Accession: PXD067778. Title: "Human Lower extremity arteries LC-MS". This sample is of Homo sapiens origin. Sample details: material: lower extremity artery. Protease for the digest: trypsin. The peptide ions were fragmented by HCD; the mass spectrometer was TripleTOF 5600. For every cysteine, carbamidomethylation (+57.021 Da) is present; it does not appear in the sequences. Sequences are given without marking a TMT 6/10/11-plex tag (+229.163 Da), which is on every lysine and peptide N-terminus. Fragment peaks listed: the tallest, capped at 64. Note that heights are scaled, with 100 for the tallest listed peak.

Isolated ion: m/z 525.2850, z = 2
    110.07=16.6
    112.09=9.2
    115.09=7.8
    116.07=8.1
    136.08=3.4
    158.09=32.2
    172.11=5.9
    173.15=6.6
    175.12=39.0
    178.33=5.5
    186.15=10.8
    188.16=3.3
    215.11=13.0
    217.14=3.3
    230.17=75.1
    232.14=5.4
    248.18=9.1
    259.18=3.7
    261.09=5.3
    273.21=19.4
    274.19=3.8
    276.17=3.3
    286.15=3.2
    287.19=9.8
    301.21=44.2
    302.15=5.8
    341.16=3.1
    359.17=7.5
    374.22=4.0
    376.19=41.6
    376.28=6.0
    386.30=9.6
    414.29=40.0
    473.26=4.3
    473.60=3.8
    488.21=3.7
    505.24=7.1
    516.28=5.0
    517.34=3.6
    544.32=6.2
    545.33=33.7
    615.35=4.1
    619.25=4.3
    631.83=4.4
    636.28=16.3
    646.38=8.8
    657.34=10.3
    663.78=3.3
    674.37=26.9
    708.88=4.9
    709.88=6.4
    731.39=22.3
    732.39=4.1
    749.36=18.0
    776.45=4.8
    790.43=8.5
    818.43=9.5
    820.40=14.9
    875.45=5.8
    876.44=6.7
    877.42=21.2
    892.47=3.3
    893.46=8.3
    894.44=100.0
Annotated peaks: 175.12: y_1+, 232.14: y_2+, 376.19: y_4+, 505.24: y_5+, 636.28: y_6+, 749.36: y_7+, 301.21: b_1+, 414.29: b_2+, 545.33: b_3+, 674.37: b_4+, 731.39: b_5+, 818.43: b_6+, 875.45: b_7+, 158.09: y_1-NH3+, 215.11: y_2-NH3+, 302.15: y_3-NH3+, 359.17: y_4-NH3+, 488.21: y_5-NH3+, 619.25: y_6-NH3+, 273.21: a_1+, 386.30: a_2+, 517.34: a_3+, 646.38: a_4+, 790.43: a_6+, 516.28: precursor-H2O++, 261.09: internal-ME, 112.09: R-NH3 immonium, 230.17: whole tag
Candidate sequences:
#1 AIMEGSGR: secure
Mods: only the fixed ones
Precursor mass error: +1.5 ppm
Share of listed intensity explained: 61%
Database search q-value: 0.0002
Protein: Myosin-binding protein C, slow-type (MYBPC1, Q00872)
Position in protein: 565-572
Neutral mass: 1048.555 Da